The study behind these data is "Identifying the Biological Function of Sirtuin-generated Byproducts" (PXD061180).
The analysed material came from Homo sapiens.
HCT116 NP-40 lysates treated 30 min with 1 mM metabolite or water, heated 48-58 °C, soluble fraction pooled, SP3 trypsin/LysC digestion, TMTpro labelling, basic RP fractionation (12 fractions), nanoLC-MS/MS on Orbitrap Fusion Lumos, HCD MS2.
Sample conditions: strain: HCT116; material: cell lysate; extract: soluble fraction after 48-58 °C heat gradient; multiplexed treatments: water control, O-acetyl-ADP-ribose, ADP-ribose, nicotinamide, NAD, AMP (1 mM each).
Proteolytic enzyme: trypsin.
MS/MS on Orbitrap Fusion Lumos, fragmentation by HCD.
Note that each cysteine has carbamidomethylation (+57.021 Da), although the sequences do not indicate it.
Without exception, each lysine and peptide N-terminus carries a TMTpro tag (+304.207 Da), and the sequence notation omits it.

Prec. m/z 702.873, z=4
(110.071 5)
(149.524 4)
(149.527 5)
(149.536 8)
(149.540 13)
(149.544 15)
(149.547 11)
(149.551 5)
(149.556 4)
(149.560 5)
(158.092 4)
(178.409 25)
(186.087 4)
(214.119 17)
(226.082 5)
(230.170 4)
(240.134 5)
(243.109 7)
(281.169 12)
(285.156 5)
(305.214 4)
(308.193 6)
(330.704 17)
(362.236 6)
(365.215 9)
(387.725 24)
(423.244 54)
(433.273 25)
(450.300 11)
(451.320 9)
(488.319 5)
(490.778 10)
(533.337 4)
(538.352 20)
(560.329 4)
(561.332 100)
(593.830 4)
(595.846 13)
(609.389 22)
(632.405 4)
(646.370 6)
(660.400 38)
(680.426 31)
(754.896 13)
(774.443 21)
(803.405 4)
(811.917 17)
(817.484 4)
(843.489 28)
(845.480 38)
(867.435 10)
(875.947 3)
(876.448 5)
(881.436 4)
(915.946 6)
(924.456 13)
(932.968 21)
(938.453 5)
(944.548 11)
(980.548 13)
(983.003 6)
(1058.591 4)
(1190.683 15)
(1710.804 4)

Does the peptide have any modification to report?
No, there is none to report.

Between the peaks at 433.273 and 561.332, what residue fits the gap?
That is a gap of 128.059, so it matches glutamine (Q) (residue mass 128.059).

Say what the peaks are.
451.320 y1, 538.352 y2, 609.389 y3, 680.426 y4, 843.489 y5, 980.548 y6, 490.778 y6²⁺, 365.215 y7³⁺, 1190.683 y8, 595.846 y8²⁺, 646.370 y9²⁺, 754.896 y11²⁺, 811.917 y12²⁺, 875.947 y13²⁺, 932.968 y14²⁺, 362.236 b1, 433.273 b2, 561.332 b3, 660.400 b4, 774.443 b5, 845.480 b6, 944.548 b7, 1058.591 b8, 803.405 y12-NH3²⁺, 867.435 y13-NH3²⁺, 924.456 y14-NH3²⁺, 533.337 a3, 632.405 a4, 817.484 a6, 158.092 NA-CO internal, 186.087 NA internal, 214.119 VN internal, 243.109 NQ internal, 285.156 VNA internal, 110.071 immonium H, 305.214 cleaved tag, 876.448 y13²⁺+i

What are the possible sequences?
GAQVNAVNQNGCTPLHYAASK
Chance of being right: 99%

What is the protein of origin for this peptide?
26S proteasome non-ATPase regulatory subunit 10 (PSMD10, O75832), residues 96 to 116.

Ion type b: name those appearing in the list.
b1, b2, b3, b4, b5, b6, b7 and b8.

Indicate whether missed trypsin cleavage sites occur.
No, none.